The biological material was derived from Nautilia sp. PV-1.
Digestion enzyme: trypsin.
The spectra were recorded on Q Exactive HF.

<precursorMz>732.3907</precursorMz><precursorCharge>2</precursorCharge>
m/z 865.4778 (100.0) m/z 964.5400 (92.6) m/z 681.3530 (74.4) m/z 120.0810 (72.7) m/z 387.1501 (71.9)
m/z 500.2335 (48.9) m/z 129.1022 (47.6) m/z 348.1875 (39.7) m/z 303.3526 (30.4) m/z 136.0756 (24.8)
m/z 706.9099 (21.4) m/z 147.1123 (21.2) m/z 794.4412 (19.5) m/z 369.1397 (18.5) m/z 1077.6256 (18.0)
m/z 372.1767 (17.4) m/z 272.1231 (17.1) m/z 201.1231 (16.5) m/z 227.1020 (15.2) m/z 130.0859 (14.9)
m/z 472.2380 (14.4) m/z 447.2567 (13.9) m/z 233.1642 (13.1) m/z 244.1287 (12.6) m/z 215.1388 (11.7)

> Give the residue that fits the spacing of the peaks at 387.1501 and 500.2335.
It works out to 113.0834, which fits leucine or isoleucine (L/I) (residue mass 113.0841).

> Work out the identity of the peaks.
y1 +K (147.1123), y3 +NS (348.1875), y4 +V (447.2567), y6 +SF (681.3530), y7 +I (794.4412), y8 +A (865.4778), y9 +V (964.5400), y10 +I (1077.6256), b3 +N(deam)GV (272.1231), b4 +D (387.1501), b5 +I (500.2335), y1-H2O (129.1022), y1-NH3 (130.0859), b4-H2O (369.1397), a3 (244.1287), a5 (472.2380), int(IS) (201.1231), imm F (120.0810)

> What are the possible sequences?
N(deam)GVDIVAISFVNSK - high

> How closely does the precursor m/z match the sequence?
Calculated m/z: 732.3907; error: +0.1 ppm.